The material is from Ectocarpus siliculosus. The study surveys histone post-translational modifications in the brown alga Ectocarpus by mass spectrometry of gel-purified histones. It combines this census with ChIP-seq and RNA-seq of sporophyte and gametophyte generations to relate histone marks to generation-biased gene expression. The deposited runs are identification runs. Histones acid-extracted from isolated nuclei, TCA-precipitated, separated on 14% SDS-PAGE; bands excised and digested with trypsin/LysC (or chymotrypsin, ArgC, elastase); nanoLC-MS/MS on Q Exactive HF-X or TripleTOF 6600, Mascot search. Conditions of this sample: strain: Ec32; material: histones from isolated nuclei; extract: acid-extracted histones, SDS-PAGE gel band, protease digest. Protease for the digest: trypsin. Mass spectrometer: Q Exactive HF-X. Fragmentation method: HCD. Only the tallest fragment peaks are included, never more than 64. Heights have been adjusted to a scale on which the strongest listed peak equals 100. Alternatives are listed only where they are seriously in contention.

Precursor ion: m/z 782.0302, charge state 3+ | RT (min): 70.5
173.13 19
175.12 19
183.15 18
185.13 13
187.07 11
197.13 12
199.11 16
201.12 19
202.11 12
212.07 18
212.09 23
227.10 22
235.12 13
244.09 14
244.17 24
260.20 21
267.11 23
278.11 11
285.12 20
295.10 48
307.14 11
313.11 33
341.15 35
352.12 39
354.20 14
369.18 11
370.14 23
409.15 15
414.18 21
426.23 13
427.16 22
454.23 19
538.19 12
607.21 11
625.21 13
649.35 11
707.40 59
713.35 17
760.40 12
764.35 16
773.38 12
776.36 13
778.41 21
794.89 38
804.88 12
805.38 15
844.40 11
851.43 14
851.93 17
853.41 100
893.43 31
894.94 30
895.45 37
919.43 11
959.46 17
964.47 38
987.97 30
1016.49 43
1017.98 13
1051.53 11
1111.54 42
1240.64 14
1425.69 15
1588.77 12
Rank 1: GN(-nh3)GTGGESIYGEKFADENFQLK
Probability correct: 0.70
Other candidates: anything else, 0.30
Peak identities: 295.10 -> b4-H2O, 1016.49 -> y18++, 1111.54 -> y9, 352.12 -> b5-H2O, 964.47 -> y8, 794.89 -> y13++, 895.45 -> y15++ 13C, 313.11 -> b4, 893.43 -> y7, 987.97 -> y17++, 894.94 -> y15++, 370.14 -> b5, 427.16 -> b6, 260.20 -> y2, 778.41 -> y6, 285.12 -> a4, 201.12 -> int(SI), 173.13 -> int(SI-CO), 212.07 -> b3, 959.46 -> y16++, 713.35 -> y12++, 851.93 -> y14++ 13C, 409.15 -> b6-H2O, 1425.69 -> y12, 851.43 -> y14++, 244.09 -> int(EN), 760.40 -> y6-H2O, 1588.77 -> y13, 538.19 -> b7-H2O, 187.07 -> int(GE)